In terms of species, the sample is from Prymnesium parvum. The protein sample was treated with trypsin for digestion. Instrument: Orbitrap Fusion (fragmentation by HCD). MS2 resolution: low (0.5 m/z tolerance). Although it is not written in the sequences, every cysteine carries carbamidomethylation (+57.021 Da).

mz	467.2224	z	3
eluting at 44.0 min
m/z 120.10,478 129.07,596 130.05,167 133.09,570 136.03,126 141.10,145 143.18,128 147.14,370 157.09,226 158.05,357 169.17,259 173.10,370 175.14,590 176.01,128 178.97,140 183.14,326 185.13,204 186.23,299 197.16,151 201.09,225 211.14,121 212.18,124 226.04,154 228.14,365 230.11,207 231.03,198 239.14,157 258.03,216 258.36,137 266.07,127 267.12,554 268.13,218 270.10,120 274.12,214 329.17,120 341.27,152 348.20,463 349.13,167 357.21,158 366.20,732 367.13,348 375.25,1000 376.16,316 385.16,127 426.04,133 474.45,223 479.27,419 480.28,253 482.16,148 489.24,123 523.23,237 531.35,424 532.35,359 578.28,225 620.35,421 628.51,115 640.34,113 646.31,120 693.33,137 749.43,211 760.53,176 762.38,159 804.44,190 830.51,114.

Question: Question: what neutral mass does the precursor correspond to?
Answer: First m/z − 1.00728, then × 3: 1398.645 Da.

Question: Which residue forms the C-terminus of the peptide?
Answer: Arginine, R.

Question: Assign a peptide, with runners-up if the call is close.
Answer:
1. HEVLCDDGVTVR: 99%

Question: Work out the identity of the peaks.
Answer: 375.25 y3, 366.20 b3, 175.14 y1, 267.12 b2, 348.20 b3-H2O, 531.35 y5, 479.27 b4, 376.16 y3 isotope, 157.09 y1-H2O, 474.45 y4, 274.12 y2, 357.21 y3-H2O, 239.14 a2, 646.31 y6

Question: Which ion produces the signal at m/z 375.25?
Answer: The identity of the m/z 375.25 peak is y3: the last 3 residues (TVR), charge 1+.

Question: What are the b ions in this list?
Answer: b2, b3 and b4.